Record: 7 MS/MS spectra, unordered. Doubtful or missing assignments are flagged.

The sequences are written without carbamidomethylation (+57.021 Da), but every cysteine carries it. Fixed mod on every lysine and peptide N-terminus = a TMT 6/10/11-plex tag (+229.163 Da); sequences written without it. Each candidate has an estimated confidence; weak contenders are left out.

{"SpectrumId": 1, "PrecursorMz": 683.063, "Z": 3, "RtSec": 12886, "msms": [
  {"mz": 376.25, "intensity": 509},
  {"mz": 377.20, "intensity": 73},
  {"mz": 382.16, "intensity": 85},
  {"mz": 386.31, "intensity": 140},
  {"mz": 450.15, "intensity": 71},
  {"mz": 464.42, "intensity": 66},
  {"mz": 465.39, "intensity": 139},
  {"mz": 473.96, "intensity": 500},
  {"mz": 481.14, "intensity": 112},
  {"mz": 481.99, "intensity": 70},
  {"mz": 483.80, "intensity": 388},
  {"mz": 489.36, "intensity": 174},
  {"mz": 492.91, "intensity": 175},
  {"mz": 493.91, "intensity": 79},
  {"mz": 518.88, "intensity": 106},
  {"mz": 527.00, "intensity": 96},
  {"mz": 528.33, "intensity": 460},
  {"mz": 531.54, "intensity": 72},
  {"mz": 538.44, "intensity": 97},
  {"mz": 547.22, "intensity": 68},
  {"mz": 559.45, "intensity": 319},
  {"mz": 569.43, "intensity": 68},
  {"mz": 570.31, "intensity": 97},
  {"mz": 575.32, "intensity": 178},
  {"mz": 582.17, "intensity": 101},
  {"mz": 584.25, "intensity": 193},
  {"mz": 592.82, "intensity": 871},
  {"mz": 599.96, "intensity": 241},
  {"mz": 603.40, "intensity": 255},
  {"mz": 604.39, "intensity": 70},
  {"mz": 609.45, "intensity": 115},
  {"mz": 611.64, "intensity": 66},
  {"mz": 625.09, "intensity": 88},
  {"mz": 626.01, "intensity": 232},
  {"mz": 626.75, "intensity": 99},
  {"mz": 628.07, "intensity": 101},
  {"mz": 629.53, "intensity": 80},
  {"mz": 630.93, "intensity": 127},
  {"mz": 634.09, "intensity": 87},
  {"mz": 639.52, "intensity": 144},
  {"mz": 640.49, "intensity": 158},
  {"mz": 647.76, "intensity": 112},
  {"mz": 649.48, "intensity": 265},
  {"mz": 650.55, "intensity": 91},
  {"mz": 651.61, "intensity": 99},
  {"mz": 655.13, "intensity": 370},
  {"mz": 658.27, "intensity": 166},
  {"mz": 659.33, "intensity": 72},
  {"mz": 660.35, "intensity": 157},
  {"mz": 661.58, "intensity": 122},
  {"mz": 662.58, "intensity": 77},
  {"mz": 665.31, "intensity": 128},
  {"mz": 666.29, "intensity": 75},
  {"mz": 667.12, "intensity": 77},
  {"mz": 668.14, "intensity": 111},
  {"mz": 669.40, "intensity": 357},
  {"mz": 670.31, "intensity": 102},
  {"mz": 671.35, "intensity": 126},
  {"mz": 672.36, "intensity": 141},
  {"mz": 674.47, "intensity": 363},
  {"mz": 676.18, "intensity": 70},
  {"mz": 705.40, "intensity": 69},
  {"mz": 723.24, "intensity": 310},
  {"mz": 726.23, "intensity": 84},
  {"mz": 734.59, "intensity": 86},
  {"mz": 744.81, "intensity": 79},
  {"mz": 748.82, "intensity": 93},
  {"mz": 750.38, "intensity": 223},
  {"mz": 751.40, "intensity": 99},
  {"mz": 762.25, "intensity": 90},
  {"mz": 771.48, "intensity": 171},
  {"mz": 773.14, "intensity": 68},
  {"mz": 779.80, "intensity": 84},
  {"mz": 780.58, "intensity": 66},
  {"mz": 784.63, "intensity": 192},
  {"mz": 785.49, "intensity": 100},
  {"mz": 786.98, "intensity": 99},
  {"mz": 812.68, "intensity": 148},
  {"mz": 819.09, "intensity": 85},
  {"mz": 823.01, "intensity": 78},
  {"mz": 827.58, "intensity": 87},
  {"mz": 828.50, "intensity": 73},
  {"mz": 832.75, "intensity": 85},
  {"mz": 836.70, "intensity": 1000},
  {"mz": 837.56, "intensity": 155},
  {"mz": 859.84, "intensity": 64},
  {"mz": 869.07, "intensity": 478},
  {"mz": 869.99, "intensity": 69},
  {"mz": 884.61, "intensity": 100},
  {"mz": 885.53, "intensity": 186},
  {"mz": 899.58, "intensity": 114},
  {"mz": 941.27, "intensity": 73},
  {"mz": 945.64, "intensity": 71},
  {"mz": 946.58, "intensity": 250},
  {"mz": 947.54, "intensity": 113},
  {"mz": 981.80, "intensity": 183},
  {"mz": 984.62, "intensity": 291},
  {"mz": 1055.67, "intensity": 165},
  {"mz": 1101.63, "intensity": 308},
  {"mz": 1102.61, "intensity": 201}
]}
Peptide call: VESIIQSDPVFNLK
Est. probability: 0.99
Peak assignments:
mz,ion
836.70,b13++
376.25,y1
473.96,y6++
723.24,b11++
1101.63,b8
649.48,b10++
603.40,y3
946.58,y6
599.96,b9++
750.38,y4
1102.61,b8 iso1
489.36,y2
771.48,b5
899.58,b6
947.54,y6 iso1
751.40,y4 iso1
377.20,y1 iso1
531.54,y7++
604.39,y3 iso1

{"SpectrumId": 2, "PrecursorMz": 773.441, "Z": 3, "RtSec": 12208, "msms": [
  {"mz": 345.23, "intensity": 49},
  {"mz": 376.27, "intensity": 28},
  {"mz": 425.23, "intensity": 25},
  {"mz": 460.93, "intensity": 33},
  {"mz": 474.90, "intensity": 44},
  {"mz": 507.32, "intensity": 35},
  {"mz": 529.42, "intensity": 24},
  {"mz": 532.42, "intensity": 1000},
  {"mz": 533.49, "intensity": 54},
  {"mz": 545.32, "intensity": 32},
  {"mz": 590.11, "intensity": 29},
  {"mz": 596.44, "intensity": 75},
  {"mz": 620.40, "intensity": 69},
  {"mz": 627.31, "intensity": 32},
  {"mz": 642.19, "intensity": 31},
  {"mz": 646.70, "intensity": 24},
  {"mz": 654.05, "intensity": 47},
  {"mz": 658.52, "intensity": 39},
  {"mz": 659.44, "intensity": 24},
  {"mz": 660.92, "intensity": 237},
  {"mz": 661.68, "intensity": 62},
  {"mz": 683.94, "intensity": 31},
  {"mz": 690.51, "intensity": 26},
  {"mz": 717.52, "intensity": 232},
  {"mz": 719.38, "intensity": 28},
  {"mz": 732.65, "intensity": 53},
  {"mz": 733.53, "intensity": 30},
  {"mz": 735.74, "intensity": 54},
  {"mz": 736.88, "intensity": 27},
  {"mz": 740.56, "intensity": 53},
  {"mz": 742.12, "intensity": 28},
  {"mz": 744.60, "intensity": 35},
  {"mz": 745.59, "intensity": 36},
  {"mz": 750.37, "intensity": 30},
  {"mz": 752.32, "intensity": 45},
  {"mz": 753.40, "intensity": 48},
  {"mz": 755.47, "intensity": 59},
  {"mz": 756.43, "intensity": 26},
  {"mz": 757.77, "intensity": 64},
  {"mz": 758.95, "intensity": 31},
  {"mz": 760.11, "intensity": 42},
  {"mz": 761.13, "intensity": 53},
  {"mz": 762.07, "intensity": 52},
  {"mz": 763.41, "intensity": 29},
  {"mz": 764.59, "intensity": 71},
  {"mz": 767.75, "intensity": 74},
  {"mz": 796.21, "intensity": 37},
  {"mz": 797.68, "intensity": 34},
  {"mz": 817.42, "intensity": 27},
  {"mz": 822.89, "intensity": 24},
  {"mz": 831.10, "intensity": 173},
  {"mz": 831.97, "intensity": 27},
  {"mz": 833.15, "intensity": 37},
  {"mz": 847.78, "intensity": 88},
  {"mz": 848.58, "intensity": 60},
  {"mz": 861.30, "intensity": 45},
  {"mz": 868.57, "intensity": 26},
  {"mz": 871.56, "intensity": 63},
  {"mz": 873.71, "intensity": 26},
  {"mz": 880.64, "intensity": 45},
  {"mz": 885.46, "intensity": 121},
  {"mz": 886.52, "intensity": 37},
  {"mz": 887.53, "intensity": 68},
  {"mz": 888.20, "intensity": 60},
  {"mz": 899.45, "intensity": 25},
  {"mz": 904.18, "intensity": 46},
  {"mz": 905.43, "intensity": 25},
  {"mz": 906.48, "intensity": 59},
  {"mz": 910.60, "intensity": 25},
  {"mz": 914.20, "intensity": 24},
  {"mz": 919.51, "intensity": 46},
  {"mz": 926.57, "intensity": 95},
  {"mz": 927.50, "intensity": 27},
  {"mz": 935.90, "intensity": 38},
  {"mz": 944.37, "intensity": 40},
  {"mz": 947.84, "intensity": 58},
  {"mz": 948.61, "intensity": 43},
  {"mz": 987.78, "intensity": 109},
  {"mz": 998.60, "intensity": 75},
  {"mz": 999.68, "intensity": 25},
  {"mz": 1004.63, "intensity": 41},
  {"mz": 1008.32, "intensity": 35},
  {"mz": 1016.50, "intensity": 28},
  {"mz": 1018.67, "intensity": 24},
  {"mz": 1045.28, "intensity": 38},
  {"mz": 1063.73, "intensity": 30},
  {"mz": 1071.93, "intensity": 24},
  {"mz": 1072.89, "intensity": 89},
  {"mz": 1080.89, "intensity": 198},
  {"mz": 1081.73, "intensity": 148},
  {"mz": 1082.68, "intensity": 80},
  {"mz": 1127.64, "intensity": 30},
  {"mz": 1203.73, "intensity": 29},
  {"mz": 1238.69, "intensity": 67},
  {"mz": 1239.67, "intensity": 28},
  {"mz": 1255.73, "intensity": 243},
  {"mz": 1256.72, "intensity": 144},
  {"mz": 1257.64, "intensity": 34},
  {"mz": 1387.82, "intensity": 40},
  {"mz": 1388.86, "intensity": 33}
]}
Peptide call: DFKVDQEIINIIQER
Est. probability: 0.99
Peak assignments:
mz,ion
532.42,b5++
1255.73,y10
660.92,b7++
717.52,b8++
831.10,b10++
1256.72,y10 iso1
885.46,y7
987.78,y14++
1072.89,b14++
998.60,y8
345.23,b1
658.52,y5
886.52,y7 iso1
545.32,y4
1127.64,y9
999.68,y8 iso1

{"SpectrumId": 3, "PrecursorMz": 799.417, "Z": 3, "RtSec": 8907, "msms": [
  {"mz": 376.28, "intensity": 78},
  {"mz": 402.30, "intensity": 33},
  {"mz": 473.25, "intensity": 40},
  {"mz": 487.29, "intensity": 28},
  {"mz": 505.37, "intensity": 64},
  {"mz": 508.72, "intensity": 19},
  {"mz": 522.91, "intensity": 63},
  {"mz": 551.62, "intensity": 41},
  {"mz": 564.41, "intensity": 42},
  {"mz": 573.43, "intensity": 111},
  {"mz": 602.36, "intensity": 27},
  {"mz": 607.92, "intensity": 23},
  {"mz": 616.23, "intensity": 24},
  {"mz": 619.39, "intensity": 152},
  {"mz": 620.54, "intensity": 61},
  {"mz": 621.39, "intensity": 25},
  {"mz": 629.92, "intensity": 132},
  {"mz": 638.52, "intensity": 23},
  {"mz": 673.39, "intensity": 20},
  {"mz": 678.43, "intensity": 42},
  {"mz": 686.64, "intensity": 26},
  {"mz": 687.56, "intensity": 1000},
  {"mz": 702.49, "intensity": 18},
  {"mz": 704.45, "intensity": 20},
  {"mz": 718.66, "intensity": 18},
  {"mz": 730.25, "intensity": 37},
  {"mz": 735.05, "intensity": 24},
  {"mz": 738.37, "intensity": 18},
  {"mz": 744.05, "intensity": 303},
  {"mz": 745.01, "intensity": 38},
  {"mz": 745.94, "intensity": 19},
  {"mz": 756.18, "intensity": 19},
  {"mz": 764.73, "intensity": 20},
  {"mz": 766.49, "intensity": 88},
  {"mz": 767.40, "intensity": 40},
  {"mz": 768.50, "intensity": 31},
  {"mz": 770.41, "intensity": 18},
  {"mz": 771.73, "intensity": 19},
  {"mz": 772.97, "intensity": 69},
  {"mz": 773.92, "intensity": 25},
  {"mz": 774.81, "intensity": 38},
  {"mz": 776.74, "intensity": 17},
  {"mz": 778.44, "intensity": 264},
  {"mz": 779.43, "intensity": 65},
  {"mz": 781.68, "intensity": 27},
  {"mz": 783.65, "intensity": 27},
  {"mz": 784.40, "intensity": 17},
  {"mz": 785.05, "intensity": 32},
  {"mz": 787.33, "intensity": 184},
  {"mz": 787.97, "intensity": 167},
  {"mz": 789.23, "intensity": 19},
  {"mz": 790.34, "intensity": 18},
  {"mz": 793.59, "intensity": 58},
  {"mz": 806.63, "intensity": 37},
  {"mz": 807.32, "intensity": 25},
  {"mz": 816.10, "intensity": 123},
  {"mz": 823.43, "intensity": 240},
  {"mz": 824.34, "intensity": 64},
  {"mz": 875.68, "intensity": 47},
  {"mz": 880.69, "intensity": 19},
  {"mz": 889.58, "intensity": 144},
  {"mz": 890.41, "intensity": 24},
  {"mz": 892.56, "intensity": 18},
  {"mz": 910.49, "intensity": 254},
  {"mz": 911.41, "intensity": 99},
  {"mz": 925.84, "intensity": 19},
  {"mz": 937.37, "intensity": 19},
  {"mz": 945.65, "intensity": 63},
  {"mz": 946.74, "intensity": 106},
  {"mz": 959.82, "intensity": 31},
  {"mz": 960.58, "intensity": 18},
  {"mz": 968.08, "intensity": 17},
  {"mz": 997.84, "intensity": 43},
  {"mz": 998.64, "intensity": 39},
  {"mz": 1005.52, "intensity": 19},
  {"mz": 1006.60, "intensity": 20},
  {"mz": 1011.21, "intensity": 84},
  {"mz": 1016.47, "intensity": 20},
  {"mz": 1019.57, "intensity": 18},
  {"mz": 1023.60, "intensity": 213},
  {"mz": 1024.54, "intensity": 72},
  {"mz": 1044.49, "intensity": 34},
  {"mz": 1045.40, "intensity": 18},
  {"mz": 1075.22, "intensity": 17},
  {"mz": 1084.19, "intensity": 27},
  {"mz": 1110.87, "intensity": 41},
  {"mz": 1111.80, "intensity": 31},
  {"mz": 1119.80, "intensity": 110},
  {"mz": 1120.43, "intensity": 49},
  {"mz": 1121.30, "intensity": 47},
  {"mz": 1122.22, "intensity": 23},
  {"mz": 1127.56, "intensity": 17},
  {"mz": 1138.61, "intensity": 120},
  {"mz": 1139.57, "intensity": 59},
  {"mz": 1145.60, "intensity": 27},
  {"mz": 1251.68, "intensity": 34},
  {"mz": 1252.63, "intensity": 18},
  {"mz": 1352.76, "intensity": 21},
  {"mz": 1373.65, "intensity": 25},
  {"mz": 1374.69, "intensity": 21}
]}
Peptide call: GDRDGGSAVTIDLSGFNEK
Est. probability: 0.99
Peak assignments:
mz,ion
687.56,b12++
744.05,b13++
778.44,b14-H2O++
910.49,y6
823.43,y5
1023.60,y7
787.33,b6 or b14++
619.39,y3
889.58,b16++
629.92,b11++
816.10,b15++
1138.61,y8
573.43,b10++
946.74,b17++
911.41,y6 iso1
766.49,y4
1011.21,b18++
376.28,y1
1024.54,y7 iso1
824.34,y5 iso1
505.37,y2
522.91,b9++
620.54,y3 iso1
1139.57,y8 iso1
767.40,y4 iso1
473.25,b8++
1044.49,b9
1251.68,y9
402.30,b2
487.29,y2-H2O
602.36,y3-NH3
1145.60,b10
1373.65,b12
1352.76,y10
1374.69,b12 iso1
1006.60,y7-NH3
1252.63,y9 iso1
1045.40,b9 iso1

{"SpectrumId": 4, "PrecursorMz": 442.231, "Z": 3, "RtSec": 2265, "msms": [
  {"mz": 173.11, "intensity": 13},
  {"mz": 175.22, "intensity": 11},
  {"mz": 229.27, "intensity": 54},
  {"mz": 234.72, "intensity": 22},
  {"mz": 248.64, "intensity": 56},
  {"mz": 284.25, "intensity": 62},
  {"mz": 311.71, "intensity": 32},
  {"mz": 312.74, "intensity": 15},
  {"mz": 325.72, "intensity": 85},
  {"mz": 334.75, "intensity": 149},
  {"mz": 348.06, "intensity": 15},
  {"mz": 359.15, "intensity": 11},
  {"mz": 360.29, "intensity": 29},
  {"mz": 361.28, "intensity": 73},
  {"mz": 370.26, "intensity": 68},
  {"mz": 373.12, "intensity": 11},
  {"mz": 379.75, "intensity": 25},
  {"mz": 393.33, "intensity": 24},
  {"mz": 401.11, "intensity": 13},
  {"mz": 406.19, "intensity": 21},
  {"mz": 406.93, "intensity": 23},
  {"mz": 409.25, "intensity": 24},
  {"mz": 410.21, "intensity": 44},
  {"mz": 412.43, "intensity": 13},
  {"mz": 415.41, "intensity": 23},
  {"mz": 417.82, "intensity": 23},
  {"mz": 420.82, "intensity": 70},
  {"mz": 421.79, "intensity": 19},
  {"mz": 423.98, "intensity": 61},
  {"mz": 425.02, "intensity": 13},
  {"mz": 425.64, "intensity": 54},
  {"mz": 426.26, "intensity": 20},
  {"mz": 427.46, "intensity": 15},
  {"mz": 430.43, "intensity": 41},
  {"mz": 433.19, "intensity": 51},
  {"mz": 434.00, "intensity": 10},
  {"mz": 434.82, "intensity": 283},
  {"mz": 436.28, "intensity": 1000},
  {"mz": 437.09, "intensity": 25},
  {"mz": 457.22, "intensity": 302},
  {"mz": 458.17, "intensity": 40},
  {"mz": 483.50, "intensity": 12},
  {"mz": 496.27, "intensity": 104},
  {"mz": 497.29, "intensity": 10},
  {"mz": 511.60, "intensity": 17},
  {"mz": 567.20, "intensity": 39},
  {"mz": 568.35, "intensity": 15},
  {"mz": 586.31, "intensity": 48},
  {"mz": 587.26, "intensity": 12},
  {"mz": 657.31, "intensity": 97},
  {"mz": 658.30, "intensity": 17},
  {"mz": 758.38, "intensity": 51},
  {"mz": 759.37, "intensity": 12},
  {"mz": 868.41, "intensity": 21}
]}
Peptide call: EHATAEPGQR
Est. probability: 0.99
Peak assignments:
mz,ion
436.28,prec-H2O+++
457.22,y4
434.82,b6++
334.75,b4++
496.27,b2
657.31,y6
325.72,b4-H2O++
370.26,b5++
284.25,b3++
248.64,b2++
229.27,y4++
758.38,y7
586.31,y5
458.17,y4 iso1
360.29,y3
379.75,y7++
415.41,y8++
868.41,b6
658.30,y6 iso1
759.37,y7 iso1
587.26,y5 iso1
497.29,b2 iso1

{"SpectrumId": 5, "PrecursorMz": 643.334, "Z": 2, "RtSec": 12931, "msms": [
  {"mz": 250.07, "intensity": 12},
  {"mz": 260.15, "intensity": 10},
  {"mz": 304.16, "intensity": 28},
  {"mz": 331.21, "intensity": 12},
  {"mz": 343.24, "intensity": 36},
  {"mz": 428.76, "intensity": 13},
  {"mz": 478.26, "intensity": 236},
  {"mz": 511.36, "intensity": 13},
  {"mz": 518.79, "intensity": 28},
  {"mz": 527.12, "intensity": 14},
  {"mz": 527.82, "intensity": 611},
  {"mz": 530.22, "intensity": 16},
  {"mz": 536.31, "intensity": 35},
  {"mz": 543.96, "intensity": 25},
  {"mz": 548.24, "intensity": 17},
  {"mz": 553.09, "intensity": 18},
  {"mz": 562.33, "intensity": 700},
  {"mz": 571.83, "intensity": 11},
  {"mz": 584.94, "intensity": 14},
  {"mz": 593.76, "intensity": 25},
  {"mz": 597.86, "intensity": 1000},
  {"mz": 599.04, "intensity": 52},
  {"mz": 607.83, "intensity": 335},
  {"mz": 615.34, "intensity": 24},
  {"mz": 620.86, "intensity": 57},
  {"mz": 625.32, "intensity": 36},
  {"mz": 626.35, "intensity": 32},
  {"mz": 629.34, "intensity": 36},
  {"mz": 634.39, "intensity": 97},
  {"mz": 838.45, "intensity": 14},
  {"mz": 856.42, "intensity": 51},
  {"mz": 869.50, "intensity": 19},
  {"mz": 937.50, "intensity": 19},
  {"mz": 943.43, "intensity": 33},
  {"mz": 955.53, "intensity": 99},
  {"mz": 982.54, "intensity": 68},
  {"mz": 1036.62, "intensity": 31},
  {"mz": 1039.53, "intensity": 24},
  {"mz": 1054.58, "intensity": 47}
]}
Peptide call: not identified

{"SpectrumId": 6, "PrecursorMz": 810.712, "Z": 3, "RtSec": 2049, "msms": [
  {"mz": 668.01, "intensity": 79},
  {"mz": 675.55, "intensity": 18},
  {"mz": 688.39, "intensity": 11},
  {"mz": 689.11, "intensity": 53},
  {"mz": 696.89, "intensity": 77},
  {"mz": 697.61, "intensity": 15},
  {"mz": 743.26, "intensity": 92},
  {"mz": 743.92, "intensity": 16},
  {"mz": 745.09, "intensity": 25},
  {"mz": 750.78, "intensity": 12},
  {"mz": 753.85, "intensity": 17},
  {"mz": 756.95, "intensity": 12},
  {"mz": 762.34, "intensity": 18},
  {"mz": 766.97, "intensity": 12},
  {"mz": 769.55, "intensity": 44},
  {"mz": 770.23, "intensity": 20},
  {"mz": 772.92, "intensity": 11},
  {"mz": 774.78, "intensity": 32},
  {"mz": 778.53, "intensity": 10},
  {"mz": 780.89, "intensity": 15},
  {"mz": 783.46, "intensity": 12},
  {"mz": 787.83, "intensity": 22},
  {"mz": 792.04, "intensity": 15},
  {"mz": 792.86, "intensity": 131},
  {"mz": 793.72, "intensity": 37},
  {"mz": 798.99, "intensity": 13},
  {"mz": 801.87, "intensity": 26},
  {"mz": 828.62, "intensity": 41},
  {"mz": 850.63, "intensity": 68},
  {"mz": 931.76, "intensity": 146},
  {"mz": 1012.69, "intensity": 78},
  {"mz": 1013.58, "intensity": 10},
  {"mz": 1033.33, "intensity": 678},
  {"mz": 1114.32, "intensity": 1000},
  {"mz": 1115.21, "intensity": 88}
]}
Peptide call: no confident match

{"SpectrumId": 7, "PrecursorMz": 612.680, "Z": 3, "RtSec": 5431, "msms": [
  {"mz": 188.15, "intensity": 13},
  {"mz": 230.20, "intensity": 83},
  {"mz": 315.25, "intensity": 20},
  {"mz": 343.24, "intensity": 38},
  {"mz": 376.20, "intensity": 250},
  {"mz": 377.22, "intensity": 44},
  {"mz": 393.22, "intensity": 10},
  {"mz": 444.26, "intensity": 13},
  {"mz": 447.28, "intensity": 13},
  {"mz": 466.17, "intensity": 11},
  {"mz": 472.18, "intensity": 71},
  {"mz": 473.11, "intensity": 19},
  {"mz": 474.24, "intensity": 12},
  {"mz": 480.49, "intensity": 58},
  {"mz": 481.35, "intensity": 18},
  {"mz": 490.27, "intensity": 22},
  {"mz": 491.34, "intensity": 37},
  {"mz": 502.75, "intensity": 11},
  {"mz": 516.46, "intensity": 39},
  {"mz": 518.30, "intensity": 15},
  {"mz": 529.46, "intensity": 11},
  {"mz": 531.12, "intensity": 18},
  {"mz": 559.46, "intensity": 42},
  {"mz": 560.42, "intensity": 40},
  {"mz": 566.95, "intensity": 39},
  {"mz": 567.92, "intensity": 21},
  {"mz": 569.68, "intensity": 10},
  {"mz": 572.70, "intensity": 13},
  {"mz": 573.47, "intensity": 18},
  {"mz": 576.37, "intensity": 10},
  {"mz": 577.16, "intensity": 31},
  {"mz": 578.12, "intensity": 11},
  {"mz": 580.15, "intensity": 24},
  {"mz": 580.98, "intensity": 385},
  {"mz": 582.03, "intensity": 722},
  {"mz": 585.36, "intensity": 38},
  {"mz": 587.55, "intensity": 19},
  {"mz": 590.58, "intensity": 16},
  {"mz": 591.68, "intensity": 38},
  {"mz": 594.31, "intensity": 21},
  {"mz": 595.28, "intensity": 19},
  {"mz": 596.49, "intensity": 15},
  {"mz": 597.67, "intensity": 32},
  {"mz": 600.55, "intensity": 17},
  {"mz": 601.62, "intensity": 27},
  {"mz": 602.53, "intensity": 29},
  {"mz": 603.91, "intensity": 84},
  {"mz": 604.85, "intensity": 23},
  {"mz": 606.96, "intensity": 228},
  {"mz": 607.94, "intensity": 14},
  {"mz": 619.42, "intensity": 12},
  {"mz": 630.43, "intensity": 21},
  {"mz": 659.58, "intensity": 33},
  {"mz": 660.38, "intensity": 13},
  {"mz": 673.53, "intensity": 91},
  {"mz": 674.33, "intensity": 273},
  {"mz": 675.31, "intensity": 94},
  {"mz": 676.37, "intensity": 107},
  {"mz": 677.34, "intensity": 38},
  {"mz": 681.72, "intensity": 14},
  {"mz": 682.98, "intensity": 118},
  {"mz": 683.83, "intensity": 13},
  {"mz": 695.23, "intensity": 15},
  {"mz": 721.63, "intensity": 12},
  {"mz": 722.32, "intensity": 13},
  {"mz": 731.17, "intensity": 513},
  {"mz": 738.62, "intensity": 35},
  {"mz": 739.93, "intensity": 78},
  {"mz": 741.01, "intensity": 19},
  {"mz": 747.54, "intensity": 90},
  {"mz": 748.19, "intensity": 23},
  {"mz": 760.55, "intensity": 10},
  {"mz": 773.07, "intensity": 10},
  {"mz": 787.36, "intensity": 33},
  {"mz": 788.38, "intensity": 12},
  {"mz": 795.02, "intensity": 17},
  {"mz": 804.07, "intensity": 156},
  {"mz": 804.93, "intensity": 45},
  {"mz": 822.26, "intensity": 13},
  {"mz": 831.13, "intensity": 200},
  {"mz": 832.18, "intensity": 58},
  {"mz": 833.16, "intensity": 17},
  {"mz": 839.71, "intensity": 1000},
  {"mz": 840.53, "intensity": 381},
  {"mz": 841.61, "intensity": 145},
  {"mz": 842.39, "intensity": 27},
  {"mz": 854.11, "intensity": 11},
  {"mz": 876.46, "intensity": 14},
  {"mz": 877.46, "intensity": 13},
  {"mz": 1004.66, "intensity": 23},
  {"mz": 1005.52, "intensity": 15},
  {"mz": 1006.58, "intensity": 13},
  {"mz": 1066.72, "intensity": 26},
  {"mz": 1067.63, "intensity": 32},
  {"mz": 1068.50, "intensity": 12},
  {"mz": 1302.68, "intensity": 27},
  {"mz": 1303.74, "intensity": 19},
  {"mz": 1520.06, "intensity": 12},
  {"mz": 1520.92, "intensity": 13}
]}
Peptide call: LESDKEGQDK
Est. probability: 0.98
Peak assignments:
mz,ion
582.03,y6++
731.17,b9++
580.98,b6++
674.33,b4
376.20,y1
606.96,prec-H2O+++
682.98,y8++
676.37,y4
675.31,b4 iso1
673.53,b8++
747.54,y9++
472.18,b2
377.22,y1 iso1
559.46,b3
516.46,b5++
343.24,b1
677.34,y4 iso1
491.34,y2
787.36,y5-H2O
630.43,y7-H2O++
315.25,a1
473.11,b2 iso1
788.38,y5-H2O iso1

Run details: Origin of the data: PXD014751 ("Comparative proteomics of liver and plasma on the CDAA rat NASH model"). The sample analysed here came from Rattus norvegicus. Sample conditions: strain: Han Wistar (RjHan:WI); time: 12 weeks on diet; diet: CDAA and CSAA animals mixed in one TMT plex. Digestion of the proteins employed trypsin. Precursors were fragmented using CID; instrument: Orbitrap Fusion Lumos. Fragment tolerance: 0.5 m/z.